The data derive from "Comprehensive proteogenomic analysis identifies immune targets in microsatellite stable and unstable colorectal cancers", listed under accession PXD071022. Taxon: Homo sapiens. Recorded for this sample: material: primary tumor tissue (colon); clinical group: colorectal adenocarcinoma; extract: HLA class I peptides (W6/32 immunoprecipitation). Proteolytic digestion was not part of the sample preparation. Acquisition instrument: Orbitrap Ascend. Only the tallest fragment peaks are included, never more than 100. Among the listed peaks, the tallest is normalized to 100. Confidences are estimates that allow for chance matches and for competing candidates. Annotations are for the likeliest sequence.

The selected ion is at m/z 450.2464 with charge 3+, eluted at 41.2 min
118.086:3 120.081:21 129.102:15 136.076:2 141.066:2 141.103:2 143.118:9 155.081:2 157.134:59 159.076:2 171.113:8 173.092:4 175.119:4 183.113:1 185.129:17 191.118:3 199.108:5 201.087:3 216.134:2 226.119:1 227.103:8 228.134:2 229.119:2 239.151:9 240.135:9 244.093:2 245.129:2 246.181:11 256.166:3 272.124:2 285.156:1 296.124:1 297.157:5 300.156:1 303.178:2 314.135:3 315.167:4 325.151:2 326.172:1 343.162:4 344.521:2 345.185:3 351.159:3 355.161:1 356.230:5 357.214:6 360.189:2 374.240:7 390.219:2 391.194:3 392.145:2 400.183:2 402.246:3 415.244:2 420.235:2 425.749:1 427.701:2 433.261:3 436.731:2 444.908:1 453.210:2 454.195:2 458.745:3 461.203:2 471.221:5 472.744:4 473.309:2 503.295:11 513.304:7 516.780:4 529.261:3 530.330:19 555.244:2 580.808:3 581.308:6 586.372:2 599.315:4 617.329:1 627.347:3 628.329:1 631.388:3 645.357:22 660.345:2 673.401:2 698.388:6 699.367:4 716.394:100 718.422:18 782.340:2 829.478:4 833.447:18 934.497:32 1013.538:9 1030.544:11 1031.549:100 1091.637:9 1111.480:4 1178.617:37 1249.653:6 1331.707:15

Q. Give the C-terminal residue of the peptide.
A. R (arginine).

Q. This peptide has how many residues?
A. Residue count: 12.

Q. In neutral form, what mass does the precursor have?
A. 1347.717 Da [(m/z − 1.00728) × 3].

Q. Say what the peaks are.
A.
m/z 175.12: y1 +R
m/z 303.18: y2 +Q
m/z 402.25: y3 +V
m/z 503.30: y4 +T
m/z 631.39: y5 +K
m/z 718.42: y6 +S
m/z 833.45: y7 +D
m/z 934.50: y8 +T
m/z 1031.55: y9 +P
m/z 344.52: y9+++
m/z 1178.62: y10 +F
m/z 1249.65: y11 +A
m/z 171.11: b2 +VA
m/z 458.75: y8-H2O++
m/z 1013.54: y9-H2O
m/z 580.81: y10-H2O++
m/z 143.12: a2
m/z 296.12: int. PTD-H2O
m/z 314.14: int. PTD
m/z 461.20: int. FPTD
m/z 529.26: int. PTDSK
m/z 120.08: imm F

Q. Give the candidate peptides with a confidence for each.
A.
1. VAFPTDSKTVQR | 99%
Probably mixed in: ALADGVQKV (2+, m/z 450.76): y1 118.09, b2 185.13, y2 246.18, b3 256.17, y3 374.24, y4 473.31, y5 530.33, y6 645.36, y7 716.39, y8 829.48